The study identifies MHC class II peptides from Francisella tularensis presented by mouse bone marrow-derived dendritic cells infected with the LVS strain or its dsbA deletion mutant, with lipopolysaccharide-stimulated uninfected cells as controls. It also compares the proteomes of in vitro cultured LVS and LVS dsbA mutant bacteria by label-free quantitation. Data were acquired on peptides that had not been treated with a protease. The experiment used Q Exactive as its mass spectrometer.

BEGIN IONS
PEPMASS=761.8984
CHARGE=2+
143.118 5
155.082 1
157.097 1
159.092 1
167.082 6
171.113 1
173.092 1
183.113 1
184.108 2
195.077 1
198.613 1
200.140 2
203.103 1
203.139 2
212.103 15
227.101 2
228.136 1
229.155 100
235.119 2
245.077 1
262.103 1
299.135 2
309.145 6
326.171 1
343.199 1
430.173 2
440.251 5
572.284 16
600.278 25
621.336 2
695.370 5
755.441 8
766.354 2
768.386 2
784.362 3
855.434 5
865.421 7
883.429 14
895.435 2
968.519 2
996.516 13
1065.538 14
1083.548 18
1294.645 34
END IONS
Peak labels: y2 (229.155) | y3 (343.199) | y4 (440.251) | b2 (171.113) | b5 (600.278) | b7 (784.362) | b8 (883.429) | b9 (996.516) | b10 (1083.548) | b12 (1294.645) | y3-NH3 (326.171) | b7-H2O (766.354) | b8-H2O (865.421) | b10-H2O (1065.538) | a2 (143.118) | a5 (572.284) | a8 (855.434) | a9 (968.519) | internal PN-CO (184.108) | internal PN (212.103) | internal HP (235.119) | internal SPN (299.135) | internal YEH (430.173)
What it could be:
  AVYEHPSVLSPNPL [very strong, 99%]
Modified residues: none
Error: -0.3 ppm
Intensity explained: 85%
Bond coverage: 8 of 13
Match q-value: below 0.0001
Residues the ladder does not order: A1-V2, Y3-H5, P6-S7, P13-L14